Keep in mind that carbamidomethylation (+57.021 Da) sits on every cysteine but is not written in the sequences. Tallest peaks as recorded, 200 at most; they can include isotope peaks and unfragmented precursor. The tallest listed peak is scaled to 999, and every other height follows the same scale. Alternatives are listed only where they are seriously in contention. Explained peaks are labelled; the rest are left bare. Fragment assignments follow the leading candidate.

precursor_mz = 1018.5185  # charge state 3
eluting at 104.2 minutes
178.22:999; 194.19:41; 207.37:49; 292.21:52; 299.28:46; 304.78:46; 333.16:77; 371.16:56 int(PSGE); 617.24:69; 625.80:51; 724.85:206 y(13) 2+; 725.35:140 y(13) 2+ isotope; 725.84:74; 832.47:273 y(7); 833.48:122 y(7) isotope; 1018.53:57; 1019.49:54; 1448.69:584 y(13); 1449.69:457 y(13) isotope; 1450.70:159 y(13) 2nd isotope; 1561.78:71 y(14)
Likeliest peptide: NAFFK[GG]DLTSIQLLPSGEMDPNFISVR
P(correct): 0.60

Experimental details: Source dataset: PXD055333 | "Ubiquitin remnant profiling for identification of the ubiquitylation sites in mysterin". This one is from Homo sapiens. Experimental condition: strain: HEK293T; material: cells; extract: K-ε-GG ubiquitin remnant peptide enrichment. Protein cleavage by trypsin. Spectra from Orbitrap Fusion Lumos, fragmentation method HCD.